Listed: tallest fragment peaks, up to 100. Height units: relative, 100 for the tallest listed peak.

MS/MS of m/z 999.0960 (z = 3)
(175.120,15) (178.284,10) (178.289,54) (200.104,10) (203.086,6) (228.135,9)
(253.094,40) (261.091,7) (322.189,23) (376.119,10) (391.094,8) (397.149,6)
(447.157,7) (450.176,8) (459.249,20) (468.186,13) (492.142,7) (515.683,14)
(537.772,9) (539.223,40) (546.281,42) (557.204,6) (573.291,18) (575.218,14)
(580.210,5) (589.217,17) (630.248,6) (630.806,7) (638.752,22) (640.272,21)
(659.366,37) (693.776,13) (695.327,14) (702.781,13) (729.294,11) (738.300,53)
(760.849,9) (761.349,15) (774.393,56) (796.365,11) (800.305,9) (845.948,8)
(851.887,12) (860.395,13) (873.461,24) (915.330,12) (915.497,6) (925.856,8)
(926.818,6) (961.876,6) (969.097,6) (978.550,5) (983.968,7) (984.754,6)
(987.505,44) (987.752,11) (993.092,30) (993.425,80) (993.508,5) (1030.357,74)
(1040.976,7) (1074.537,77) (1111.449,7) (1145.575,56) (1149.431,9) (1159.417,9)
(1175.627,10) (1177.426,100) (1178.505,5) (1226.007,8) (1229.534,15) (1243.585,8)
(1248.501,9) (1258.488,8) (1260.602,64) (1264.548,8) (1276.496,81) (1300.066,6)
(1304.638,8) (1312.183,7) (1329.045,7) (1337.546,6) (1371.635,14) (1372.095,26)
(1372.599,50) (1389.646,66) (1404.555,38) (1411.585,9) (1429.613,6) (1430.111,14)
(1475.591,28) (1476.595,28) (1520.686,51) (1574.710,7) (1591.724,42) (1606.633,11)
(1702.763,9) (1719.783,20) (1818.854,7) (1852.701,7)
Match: HDGSAATC(cam)DDFVQAMEDASNVDLSHFR
Conf.: almost certain
Alternatives: none
Mods: carbamidomethylation on C8 | Calculated monoisotopic mass: 2994.2508 Da | Intensity explained: 89% | Residues the ladder does not order: G3-S4
Ion assignments: 175.120 = y1, 322.189 = y2, 459.249 = y3, 546.281 = y4, 659.366 = y5, 774.393 = y6, 873.461 = y7, 987.505 = y8, 1074.537 = y9, 537.772 = y9 2+, 1145.575 = y10, 573.291 = y10 2+, 1260.602 = y11, 630.806 = y11 2+, 1389.646 = y12, 695.327 = y12 2+, 1520.686 = y13, 760.849 = y13 2+, 1591.724 = y14, 796.365 = y14 2+, 1719.783 = y15, 860.395 = y15 2+, 1818.854 = y16, 1040.976 = y18 2+, 1178.505 = y20 2+, 1264.548 = y22 2+, 1300.066 = y23 2+, 1372.095 = y25 2+, 1429.613 = y26 2+, 253.094 = b2, 397.149 = b4, 468.186 = b5, 539.223 = b6, 640.272 = b7, 800.305 = b8, 915.330 = b9, 1030.357 = b10, 515.683 = b10 2+, 1177.426 = b11, 589.217 = b11 2+, 1276.496 = b12, 638.752 = b12 2+, 1404.555 = b13, 702.781 = b13 2+, 1475.591 = b14, 738.300 = b14 2+, 1606.633 = b15, 925.856 = b17 2+, 1111.449 = b21 2+, 1337.546 = b25 2+, 1243.585 = y11-NH3, 1371.635 = y12-H2O, 1574.710 = y14-NH3, 1702.763 = y15-NH3, 851.887 = y15-NH3 2+, 450.176 = b5-H2O, 1159.417 = b11-H2O, 580.210 = b11-H2O 2+, 1258.488 = b12-H2O, 693.776 = b13-H2O 2+, 729.294 = b14-H2O 2+, 1329.045 = b25-NH3 2+, 1149.431 = a11, 1248.501 = a12, 993.092 = precursor-H2O 3+, 993.425 = precursor-NH3 3+, 200.104 = int(QA), 203.086 = int(AM), 228.135 = int(VQ), 261.091 = int(ME), 376.119 = int(MED), 391.094 = int(C(cam)DD), 447.157 = int(AMED), 492.142 = int(TC(cam)DD), 761.349 = y13 2+ iso1, 1372.599 = y25 2+ iso1, 1430.111 = y26 2+ iso1, 1476.595 = b14 iso1

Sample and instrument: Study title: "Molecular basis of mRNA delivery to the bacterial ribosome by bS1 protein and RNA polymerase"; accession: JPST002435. The sample originates from Escherichia coli. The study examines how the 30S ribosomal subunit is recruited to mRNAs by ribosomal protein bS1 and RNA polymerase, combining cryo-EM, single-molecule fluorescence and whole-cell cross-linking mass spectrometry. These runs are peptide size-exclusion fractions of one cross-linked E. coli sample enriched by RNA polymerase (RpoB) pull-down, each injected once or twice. Experimental condition: fraction: peptide SEC fraction 7. Peptides were generated by digestion with trypsin. Note that the data were acquired on Orbitrap Fusion Lumos with HCD fragmentation.